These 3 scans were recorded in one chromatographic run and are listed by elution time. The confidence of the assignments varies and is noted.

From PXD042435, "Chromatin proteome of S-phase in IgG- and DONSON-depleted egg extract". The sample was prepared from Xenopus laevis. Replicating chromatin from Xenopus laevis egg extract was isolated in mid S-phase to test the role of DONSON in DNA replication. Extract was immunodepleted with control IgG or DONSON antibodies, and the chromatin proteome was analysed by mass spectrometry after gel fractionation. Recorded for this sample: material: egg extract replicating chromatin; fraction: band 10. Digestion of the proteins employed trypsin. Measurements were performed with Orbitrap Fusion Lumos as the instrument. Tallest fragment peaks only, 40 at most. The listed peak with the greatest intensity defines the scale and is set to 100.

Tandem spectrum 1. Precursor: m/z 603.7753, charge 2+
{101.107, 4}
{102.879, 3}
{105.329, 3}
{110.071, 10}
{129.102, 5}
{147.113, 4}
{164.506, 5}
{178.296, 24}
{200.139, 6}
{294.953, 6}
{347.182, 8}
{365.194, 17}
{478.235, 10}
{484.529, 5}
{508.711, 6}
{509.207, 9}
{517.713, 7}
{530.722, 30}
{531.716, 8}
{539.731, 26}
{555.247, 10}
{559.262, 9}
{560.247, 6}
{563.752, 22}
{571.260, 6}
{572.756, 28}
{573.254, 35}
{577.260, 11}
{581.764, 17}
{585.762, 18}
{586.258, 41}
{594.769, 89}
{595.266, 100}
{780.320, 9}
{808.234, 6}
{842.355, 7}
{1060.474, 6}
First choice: none found

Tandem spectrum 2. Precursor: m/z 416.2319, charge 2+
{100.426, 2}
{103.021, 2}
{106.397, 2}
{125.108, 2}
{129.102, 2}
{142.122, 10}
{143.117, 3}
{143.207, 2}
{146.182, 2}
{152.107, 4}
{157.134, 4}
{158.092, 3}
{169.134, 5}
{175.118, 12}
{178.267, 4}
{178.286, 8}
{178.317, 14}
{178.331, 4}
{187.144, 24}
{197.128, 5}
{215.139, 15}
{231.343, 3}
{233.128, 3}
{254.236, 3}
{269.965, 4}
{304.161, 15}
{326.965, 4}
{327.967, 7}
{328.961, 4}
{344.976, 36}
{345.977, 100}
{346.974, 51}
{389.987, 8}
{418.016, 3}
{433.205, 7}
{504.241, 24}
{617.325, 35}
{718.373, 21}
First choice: LTIAEER
Confidence: 95%
Chemical formula: C35H62N10O13
Monoisotopic mass: 830.4498 Da
Precursor mass error: -0.6 ppm
Matched intensity: 36%
Ions assigned:
y1-NH3 158.092
y1 175.118
a2 187.144
b2-H2O 197.128
b2 215.139
y2 304.161
y3 433.205
y4 504.241
y5 617.325
y6 718.373

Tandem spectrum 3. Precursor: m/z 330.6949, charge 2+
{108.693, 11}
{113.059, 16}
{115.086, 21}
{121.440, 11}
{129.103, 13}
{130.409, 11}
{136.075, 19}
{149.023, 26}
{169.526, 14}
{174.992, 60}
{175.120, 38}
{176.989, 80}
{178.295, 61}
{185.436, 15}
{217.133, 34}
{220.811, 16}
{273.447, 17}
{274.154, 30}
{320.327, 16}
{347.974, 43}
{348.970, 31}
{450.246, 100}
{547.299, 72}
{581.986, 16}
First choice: no confident match